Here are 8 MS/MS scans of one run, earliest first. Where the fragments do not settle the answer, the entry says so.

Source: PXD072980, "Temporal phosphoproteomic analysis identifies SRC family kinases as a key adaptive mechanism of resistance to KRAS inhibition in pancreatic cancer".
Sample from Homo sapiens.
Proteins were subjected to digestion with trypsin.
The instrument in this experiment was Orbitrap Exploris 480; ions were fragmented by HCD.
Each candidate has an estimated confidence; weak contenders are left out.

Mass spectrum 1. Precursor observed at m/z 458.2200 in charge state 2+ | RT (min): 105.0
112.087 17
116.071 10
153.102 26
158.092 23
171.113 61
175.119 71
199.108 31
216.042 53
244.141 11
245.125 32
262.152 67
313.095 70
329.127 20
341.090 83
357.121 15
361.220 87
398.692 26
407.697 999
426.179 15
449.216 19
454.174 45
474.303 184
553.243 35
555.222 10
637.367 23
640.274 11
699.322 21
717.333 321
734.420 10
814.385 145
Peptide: [Acetyl]-AAIY[Phospho]LSR [good]
Explained intensity: 12%
Stretches of unproven order: A1-L5
Ions assigned: 175.119 [y1], 262.152 [y2], 158.092 [y1-NH3], 244.141 [y2-H2O], 245.125 [y2-NH3], 449.216 [prec-H2O++], 112.087 [imm. R-NH3], 216.042 [imm. Y(ph)]

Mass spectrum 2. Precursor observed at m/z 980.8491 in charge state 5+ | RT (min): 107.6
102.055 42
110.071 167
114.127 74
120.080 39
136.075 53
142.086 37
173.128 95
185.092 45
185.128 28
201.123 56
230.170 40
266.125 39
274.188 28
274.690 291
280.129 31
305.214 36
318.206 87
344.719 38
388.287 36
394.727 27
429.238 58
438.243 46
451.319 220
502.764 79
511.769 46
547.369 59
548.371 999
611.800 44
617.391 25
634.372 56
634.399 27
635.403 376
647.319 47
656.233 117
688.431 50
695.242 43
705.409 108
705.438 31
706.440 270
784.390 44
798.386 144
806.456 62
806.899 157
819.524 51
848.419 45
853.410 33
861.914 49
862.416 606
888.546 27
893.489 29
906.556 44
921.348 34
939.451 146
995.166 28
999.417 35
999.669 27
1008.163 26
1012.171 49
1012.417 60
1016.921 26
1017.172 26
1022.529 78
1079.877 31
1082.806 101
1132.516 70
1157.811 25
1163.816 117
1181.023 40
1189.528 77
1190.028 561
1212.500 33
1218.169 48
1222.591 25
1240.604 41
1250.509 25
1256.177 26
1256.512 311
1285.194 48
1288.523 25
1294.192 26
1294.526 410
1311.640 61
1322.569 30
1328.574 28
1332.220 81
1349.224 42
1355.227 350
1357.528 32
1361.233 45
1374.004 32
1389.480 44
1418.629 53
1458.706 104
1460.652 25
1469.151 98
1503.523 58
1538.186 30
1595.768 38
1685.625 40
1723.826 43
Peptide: [TMTpro]-ESLATSEMSAFHQPGPC[Carbamidomethyl]EDPSC[Carbamidomethyl]LTHGDYY[Phospho]DNLSLASPK[TMTpro] [tentative]; else [TMTpro]-ESLATSEMSAFHQPGPC[Carbamidomethyl]EDPSC[Carbamidomethyl]LTHGDY[Phospho]YDNLSLASPK[TMTpro] [tentative]
Ions assigned for the first candidate: 451.319 [y1], 548.371 [y2], 274.690 [y2++], 635.403 [y3], 318.206 [y3++], 706.440 [y4], 819.524 [y5], 906.556 [y6], 1460.652 [y36+++], 634.372 [b3], 705.409 [b4], 806.456 [b5], 893.489 [b6], 1022.529 [b7], 1240.604 [b9], 1311.640 [b10], 1458.706 [b11], 1595.768 [b12], 798.386 [b12++], 1723.826 [b13], 862.416 [b13++], 939.451 [b15++], 1132.516 [b18++], 1190.028 [b19++], 1418.629 [b23++], 1469.151 [b24++], 1082.806 [b27+++], 1218.169 [b29+++], 1256.512 [b30+++], 1294.526 [b31+++], 1332.220 [b32+++], 1361.233 [b33+++], 617.391 [y3-H2O], 688.431 [y4-H2O], 344.719 [y4-H2O++], 888.546 [y6-H2O], 1222.591 [b9-H2O], 853.410 [b13-H2O++], 1181.023 [b19-H2O++], 173.128 [int SL-CO], 185.092 [int PS], 185.128 [int LA], 201.123 [int SL], 266.125 [int HQ], 656.233 [int PGPC[Carbamidomethyl]ED], 102.055 [imm. E], 110.071 [imm. H], 120.080 [imm. F], 136.075 [imm. Y], 305.214 [whole tag]

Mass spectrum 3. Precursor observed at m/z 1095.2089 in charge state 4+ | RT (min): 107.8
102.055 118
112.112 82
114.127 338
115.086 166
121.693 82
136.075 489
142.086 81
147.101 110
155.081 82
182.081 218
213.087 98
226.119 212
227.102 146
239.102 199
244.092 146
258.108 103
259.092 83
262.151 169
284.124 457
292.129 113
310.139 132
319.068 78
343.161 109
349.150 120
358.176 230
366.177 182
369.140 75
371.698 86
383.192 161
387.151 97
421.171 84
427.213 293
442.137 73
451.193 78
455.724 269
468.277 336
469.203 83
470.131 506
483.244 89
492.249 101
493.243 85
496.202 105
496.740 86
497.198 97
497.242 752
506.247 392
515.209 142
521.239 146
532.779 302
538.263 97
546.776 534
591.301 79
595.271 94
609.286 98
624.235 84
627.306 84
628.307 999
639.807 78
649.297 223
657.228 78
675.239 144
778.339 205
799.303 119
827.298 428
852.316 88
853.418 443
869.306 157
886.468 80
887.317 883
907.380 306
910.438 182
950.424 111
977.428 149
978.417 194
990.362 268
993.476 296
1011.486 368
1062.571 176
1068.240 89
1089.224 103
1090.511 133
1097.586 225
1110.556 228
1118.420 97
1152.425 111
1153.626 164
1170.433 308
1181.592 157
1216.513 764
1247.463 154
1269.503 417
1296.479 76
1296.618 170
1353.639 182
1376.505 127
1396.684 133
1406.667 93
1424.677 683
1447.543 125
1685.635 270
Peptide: [TMTpro]-YC[Carbamidomethyl]PQGTVADGAPSGTGDC[Carbamidomethyl]PDPGEVPEY[Phospho]PPYYQEEAGY [tentative]; else [TMTpro]-YC[Carbamidomethyl]PQGTVADGAPSGTGDC[Carbamidomethyl]PDPGEVPEYPPY[Phospho]YQEEAGY [speculative]; else [TMTpro]-YC[Carbamidomethyl]PQGTVADGAPSGTGDC[Carbamidomethyl]PDPGEVPEYPPYY[Phospho]QEEAGY [speculative]
Ions assigned for the first candidate: 182.081 [y1], 239.102 [y2], 310.139 [y3], 1216.513 [y10], 1685.635 [y13], 468.277 [b1], 628.307 [b2], 853.418 [b4], 910.438 [b5], 1011.486 [b6], 1110.556 [b7], 1181.592 [b8], 1296.618 [b9], 1353.639 [b10], 1424.677 [b11], 292.129 [y3-H2O], 421.171 [y4-H2O], 993.476 [b6-H2O], 1406.667 [b11-H2O], 1396.684 [a11], 226.119 [int GAP], 244.092 [int ADG], 258.108 [int EAG], 284.124 [int PGE], 343.161 [int VADG], 358.176 [int PPY], 369.140 [int QEE-H2O], 383.192 [int PGEV], 387.151 [int QEE], 470.131 [int PEY[Phospho]], 496.202 [int PDPGE], 515.209 [int PSGTGD], 521.239 [int PPYY], 595.271 [int PDPGEV], 609.286 [int PGEVPE], 649.297 [int PPYYQ], 778.339 [int PPYYQE], 827.298 [int PEY[Phospho]PPY], 102.055 [imm. E], 136.075 [imm. Y]

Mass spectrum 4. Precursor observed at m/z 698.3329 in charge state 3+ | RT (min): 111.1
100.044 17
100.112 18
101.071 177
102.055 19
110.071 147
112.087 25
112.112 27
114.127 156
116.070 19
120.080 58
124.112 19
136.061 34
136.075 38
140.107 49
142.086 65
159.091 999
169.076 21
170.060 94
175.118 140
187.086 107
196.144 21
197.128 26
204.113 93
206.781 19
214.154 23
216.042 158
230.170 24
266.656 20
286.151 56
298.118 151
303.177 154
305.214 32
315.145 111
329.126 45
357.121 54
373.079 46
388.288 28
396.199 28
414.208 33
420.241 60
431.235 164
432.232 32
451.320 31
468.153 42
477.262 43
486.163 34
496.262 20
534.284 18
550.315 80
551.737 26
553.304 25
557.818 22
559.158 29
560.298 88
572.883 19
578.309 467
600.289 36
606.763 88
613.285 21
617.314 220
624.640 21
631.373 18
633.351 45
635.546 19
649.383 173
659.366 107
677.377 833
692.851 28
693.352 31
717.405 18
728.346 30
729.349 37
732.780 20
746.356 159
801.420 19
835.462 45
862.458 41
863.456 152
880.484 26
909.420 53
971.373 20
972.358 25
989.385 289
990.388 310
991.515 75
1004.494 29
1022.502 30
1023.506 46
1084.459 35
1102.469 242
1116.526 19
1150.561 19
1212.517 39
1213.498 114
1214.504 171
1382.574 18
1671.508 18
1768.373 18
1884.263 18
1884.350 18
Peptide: [TMTpro]-DGTVWQLY[Phospho]EWQQR [firm]
Explained intensity: 73%
Stretches of unproven order: none
Ions assigned: 175.118 [y1], 303.177 [y2], 431.235 [y3], 617.314 [y4], 746.356 [y5], 989.385 [y6], 1102.469 [y7], 551.737 [y7++], 420.241 [b1], 477.262 [b2], 578.309 [b3], 677.377 [b4], 863.456 [b5], 991.515 [b6], 286.151 [y2-NH3], 414.208 [y3-NH3], 600.289 [y4-NH3], 728.346 [y5-H2O], 971.373 [y6-H2O], 972.358 [y6-NH3], 1084.459 [y7-H2O], 1212.517 [y8-H2O], 1213.498 [y8-NH3], 606.763 [y8-H2O++], 560.298 [b3-H2O], 659.366 [b4-H2O], 550.315 [a3], 649.383 [a4], 835.462 [a5], 315.145 [int WQ], 329.126 [int LY[Phospho]-CO], 357.121 [int LY[Phospho]], 373.079 [int Y[Phospho]E], 468.153 [int LY[Phospho]E-H2O], 486.163 [int LY[Phospho]E], 559.158 [int Y[Phospho]EW], 101.071 [imm. Q], 102.055 [imm. E], 112.087 [imm. R-NH3], 136.075 [imm. Y], 159.091 [imm. W], 216.042 [imm. Y(ph)], 305.214 [whole tag], 990.388 [y6 M+1]

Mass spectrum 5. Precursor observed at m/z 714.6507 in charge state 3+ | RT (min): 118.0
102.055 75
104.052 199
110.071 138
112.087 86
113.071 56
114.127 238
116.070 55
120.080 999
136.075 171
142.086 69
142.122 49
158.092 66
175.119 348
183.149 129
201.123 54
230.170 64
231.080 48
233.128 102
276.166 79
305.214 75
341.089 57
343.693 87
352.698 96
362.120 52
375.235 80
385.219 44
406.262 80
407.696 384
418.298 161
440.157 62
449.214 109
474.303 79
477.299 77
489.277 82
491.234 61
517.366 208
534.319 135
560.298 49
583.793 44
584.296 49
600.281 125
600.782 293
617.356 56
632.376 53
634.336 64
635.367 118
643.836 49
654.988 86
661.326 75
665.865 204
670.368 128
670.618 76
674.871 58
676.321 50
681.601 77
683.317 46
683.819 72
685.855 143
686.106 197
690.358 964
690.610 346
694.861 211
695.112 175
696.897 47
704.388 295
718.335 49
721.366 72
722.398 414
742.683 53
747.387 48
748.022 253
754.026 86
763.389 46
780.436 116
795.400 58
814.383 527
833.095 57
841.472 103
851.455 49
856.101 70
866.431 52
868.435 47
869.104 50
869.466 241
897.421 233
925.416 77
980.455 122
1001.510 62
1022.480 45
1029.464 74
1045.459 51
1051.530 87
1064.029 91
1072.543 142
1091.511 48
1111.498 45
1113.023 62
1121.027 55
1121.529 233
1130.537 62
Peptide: [TMTpro]-TAGTSFMM[Oxidation]T[Phospho]PY[Phospho]VVTR [tentative]; else [TMTpro]-TAGTSFM[Oxidation]MT[Phospho]PY[Phospho]VVTR [tentative]
Ions assigned for the first candidate: 175.119 [y1], 276.166 [y2], 375.235 [y3], 474.303 [y4], 814.383 [y6], 407.696 [y6++], 406.262 [b1], 477.299 [b2], 534.319 [b3], 635.367 [b4], 722.398 [b5], 869.466 [b6], 158.092 [y1-NH3], 897.421 [y7-H3PO4], 449.214 [y7-H3PO4++], 617.356 [b4-H2O], 704.388 [b5-H2O], 851.455 [b6-H2O], 841.472 [a6], 440.157 [int PY[Phospho]V], 104.052 [imm. M], 112.087 [imm. R-NH3], 120.080 [imm. F], 136.075 [imm. Y], 305.214 [whole tag]

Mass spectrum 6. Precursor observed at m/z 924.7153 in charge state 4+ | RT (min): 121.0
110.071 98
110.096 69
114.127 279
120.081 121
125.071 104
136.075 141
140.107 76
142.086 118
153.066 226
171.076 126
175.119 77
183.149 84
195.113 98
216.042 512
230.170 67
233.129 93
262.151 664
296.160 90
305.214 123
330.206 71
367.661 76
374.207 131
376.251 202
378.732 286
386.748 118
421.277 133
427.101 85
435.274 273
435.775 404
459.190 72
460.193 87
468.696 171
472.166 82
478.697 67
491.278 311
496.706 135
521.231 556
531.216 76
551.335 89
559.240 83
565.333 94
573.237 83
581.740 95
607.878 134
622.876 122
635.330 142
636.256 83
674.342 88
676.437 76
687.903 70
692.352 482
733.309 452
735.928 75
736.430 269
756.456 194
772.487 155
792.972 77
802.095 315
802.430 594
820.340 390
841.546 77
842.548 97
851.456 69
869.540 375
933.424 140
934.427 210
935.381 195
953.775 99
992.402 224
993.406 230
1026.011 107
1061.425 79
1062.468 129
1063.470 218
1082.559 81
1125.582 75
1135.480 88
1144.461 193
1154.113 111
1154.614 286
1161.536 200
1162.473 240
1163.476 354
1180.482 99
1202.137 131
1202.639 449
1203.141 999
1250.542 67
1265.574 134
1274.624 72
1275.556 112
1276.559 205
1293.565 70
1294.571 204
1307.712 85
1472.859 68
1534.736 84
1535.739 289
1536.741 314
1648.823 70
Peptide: [TMTpro]-ADGSGY[Phospho]GSTLPPEK[TMTpro]LPYLVELSPDGSDSR [firm]
Explained intensity: 41%
Stretches of unproven order: G3-S4, S8-T9, P11-L15, P16-Y17, G25-D27
Ions assigned: 175.119 [y1], 262.151 [y2], 521.231 [y5], 636.256 [y6], 733.309 [y7], 820.340 [y8], 933.424 [y9], 1062.468 [y10], 1161.536 [y11], 1274.624 [y12], 1534.736 [y14], 1202.137 [y19++], 376.251 [b1], 491.278 [b2], 635.330 [b4], 692.352 [b5], 935.381 [b6], 992.402 [b7], 1180.482 [b9], 1293.565 [b10], 674.342 [b5-H2O], 1061.425 [b8-H2O], 1162.473 [b9-H2O], 1275.556 [b10-H2O], 1265.574 [a10], 374.207 [int LPY], 472.166 [int PDGSD], 756.456 [int PPEK[TMTpro]], 772.487 [int PEK[TMTpro]L], 869.540 [int PPEK[TMTpro]L], 136.075 [imm. Y], 216.042 [imm. Y(ph)], 305.214 [whole tag], 993.406 [b7 M+1]

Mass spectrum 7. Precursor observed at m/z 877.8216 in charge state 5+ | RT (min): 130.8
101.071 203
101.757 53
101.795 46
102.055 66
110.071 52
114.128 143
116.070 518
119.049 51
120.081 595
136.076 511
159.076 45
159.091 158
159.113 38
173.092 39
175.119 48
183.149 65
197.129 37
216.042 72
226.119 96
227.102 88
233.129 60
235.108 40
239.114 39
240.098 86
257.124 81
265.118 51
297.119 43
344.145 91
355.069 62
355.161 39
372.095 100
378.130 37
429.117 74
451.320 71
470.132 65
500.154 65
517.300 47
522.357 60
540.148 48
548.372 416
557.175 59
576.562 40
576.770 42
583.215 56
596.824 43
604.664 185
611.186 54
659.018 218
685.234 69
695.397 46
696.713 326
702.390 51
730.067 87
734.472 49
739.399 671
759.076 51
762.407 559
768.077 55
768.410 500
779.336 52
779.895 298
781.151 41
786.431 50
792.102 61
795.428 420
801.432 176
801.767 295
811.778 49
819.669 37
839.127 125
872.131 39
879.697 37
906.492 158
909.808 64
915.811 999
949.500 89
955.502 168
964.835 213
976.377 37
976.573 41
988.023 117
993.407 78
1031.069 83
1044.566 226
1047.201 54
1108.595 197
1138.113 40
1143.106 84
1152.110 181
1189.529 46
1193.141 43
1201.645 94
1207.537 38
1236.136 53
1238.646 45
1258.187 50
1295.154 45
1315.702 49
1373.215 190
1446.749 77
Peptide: [TMTpro]-EK[TMTpro]AEERPTFDYLQSVLDDFY[Phospho]TATEGQYQQQP [tentative]; else [TMTpro]-EK[TMTpro]AEERPTFDYLQSVLDDFYTATEGQY[Phospho]QQQP [tentative]
Ions assigned for the first candidate: 116.070 [y1], 517.300 [b8+++], 906.492 [b10++], 604.664 [b10+++], 988.023 [b11++], 659.018 [b11+++], 1044.566 [b12++], 696.713 [b12+++], 1108.595 [b13++], 739.399 [b13+++], 1152.110 [b14++], 768.410 [b14+++], 1201.645 [b15++], 801.432 [b15+++], 1258.187 [b16++], 839.127 [b16+++], 1315.702 [b17++], 1373.215 [b18++], 915.811 [b18+++], 1446.749 [b19++], 964.835 [b19+++], 226.119 [y2-H2O], 227.102 [y2-NH3], 355.161 [y3-NH3], 1143.106 [b14-H2O++], 1193.141 [b15-NH3++], 173.092 [int TA], 257.124 [int QQ], 344.145 [int LDD], 378.130 [int DDF], 101.071 [imm. Q], 102.055 [imm. E], 120.081 [imm. F], 136.076 [imm. Y], 216.042 [imm. Y(ph)], 801.767 [b15+++ M+1]

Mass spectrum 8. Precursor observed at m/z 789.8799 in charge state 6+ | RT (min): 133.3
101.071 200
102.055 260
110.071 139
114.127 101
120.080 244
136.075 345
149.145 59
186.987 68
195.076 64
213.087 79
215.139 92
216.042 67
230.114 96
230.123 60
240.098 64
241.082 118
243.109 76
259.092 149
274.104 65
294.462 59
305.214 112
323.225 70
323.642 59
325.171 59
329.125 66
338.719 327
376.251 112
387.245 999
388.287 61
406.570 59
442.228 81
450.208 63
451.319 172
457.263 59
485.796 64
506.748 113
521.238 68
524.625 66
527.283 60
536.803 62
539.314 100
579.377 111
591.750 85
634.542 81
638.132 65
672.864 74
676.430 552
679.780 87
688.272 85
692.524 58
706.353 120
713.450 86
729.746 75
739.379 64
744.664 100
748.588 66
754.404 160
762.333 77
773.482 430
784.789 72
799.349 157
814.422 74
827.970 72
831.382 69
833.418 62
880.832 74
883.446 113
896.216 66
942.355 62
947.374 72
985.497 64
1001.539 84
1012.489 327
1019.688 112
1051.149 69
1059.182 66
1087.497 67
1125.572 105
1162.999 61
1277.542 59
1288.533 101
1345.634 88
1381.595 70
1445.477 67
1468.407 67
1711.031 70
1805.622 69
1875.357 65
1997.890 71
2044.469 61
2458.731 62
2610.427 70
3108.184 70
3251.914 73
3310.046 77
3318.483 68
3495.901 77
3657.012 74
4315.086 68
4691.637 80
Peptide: [TMTpro]-AYSQEEITQGFEETGDTLYAPY[Phospho]STHFQLQNQPPQK[TMTpro] [tentative]; else [TMTpro]-AYSQEEITQGFEETGDTLY[Phospho]APYSTHFQLQNQPPQK[TMTpro] [speculative]; else [TMTpro]-AYSQEEITQGFEETGDTLYAPYST[Phospho]HFQLQNQPPQK[TMTpro] [speculative]; else [TMTpro]-AYSQEEITQGFEETGDTLYAPYS[Phospho]THFQLQNQPPQK[TMTpro] [speculative]
Ions assigned for the first candidate: 451.319 [y1], 579.377 [y2], 676.430 [y3], 338.719 [y3++], 773.482 [y4], 387.245 [y4++], 376.251 [b1], 539.314 [b2], 754.404 [b4], 883.446 [b5], 1012.489 [b6], 1125.572 [b7], 274.104 [int TGD], 101.071 [imm. Q], 102.055 [imm. E], 110.071 [imm. H], 120.080 [imm. F], 136.075 [imm. Y], 216.042 [imm. Y(ph)], 305.214 [whole tag]